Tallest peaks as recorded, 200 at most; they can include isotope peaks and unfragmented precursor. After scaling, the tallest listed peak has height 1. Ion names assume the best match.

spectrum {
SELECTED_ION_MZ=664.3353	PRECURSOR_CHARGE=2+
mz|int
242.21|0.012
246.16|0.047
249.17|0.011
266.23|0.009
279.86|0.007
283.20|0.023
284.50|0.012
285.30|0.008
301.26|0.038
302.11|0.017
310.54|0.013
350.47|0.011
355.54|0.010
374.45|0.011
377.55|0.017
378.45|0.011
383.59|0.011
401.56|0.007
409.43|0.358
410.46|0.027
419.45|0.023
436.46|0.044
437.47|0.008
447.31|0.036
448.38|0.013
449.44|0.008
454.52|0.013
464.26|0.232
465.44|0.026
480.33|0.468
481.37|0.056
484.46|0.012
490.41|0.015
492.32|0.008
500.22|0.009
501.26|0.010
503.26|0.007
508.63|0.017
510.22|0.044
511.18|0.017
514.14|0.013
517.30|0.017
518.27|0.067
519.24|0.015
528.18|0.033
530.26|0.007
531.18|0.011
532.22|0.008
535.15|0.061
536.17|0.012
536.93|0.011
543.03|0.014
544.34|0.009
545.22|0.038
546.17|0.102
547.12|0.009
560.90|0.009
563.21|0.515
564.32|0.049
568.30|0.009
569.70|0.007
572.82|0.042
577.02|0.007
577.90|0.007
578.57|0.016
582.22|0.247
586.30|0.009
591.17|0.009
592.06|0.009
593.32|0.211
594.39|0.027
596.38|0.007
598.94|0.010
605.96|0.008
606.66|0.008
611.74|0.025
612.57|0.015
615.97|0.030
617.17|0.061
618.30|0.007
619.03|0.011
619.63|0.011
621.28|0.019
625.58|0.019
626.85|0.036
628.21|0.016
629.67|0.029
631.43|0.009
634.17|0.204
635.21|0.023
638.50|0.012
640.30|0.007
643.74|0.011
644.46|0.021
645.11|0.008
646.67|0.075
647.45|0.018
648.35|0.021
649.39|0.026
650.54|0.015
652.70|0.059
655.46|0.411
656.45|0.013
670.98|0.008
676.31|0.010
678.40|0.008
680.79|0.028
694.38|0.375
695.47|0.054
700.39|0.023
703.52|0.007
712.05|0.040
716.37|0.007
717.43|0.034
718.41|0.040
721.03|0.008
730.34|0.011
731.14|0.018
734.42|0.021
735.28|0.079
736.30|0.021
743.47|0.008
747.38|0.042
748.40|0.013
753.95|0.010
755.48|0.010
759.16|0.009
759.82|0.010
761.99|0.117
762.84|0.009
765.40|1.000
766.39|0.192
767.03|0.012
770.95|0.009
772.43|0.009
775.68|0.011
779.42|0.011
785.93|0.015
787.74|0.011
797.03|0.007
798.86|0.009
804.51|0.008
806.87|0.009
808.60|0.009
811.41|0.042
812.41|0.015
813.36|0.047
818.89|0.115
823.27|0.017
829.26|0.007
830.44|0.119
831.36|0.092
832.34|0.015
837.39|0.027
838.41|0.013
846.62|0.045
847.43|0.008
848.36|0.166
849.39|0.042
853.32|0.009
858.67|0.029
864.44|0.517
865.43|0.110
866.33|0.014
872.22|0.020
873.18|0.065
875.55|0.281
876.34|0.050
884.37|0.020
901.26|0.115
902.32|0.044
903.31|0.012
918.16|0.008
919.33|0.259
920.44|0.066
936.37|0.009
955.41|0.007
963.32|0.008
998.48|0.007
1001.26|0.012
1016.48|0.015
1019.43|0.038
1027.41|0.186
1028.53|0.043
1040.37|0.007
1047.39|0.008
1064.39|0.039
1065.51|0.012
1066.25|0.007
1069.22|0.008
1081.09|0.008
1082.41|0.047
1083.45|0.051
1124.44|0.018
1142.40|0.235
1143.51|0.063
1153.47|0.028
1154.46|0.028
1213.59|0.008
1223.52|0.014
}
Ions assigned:
  246.16 y2
  283.20 b3-H2O
  301.26 b3
  409.43 y3
  410.46 y3 isotope
  464.26 b4
  465.44 b4 isotope
  480.33 y4
  481.37 y4 isotope
  535.15 a5
  545.22 b5-H2O
  546.17 b5-NH3
  547.12 b5-NH3 isotope
  563.21 b5
  564.32 b5 isotope
  593.32 y5
  594.39 y5 isotope
  617.17 b6-NH3
  618.30 b6-NH3 isotope
  634.17 b6
  635.21 b6 isotope
  655.46 precursor-H2O++
  694.38 y6
  695.47 y6 isotope
  717.43 b7-H2O
  735.28 b7
  736.30 b7 isotope
  747.38 y7-H2O
  748.40 y7-H2O isotope
  765.40 y7
  766.39 y7 isotope
  830.44 b8-H2O
  848.36 b8
  849.39 b8 isotope
  864.44 y8
  865.43 y8 isotope
  901.26 b9-H2O
  919.33 b9
  920.44 b9 isotope
  1027.41 y9
  1028.53 y9 isotope
  1064.39 b10-H2O
  1065.51 b10-H2O isotope
  1082.41 b10
  1142.40 y10
  1143.51 y10 isotope
  1153.47 b11
Putative IDs: {"NADYVATLAYAR": 0.99}
Modified residues: none
Chemical formula: C59H90N16O19
Monoisotopic mass: 1326.6568 Da
Matched intensity: 67%
Stretches of unproven order: N1-A2

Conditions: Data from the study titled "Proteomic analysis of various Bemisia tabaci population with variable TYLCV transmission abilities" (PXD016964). The sample was taken from Bemisia tabaci. Experimental condition: material: whole adult insects; medium: cotton seedlings. The sample was digested using trypsin. The peptides were measured on LTQ Orbitrap Velos. Expect fragment mass errors of up to 0.5 m/z.